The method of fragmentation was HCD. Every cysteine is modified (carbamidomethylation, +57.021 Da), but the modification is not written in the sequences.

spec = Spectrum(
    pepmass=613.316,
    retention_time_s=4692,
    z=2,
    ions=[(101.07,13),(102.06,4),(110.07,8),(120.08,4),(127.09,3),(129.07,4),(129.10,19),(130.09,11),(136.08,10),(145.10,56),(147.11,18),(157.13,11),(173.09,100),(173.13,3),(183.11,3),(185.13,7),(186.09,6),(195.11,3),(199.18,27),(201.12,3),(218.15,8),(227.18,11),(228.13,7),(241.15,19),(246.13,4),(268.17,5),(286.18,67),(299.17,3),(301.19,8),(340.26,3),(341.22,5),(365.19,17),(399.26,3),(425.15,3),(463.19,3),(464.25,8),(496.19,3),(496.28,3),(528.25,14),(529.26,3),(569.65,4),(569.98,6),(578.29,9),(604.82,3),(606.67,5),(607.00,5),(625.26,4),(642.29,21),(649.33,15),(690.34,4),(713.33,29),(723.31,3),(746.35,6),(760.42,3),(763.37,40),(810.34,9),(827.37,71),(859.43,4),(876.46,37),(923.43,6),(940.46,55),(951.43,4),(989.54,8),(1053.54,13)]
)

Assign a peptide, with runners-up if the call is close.
TAILNANYM(ox)AK [99%]

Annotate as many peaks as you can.
147.11 is y_1 | 218.15 is y_2 | 365.19 is y_3 | 528.25 is y_4 | 642.29 is y_5 | 713.33 is y_6 | 827.37 is y_7 | 940.46 is y_8 | 1053.54 is y_9 | 173.09 is b_2 | 286.18 is b_3 | 399.26 is b_4 | 129.10 is y_1-H2O | 130.09 is y_1-NH3 | 201.12 is y_2-NH3 | 301.19 is y_3-CH4SO | 464.25 is y_4-CH4SO | 578.29 is y_5-CH4SO | 625.26 is y_5-NH3 | 649.33 is y_6-CH4SO | 763.37 is y_7-CH4SO | 810.34 is y_7-NH3 | 876.46 is y_8-CH4SO | 923.43 is y_8-NH3 | 989.54 is y_9-CH4SO | 268.17 is b_3-H2O | 496.28 is b_5-NH3 | 145.10 is a_2 | 157.13 is internal-AI-CO | 185.13 is internal-AI | 186.09 is internal-NA | 199.18 is internal-IL-CO | 227.18 is internal-IL | 228.13 is internal-LN | 299.17 is internal-LNA | 341.22 is internal-ILN | 425.15 is internal-NYM(ox) | 463.19 is internal-NANY | 496.19 is internal-ANYM(ox) | 136.08 is imm(Y)

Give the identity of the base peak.
The signal at m/z 173.09 is annotated b_2: the first 2 residues (TA), charge 1+.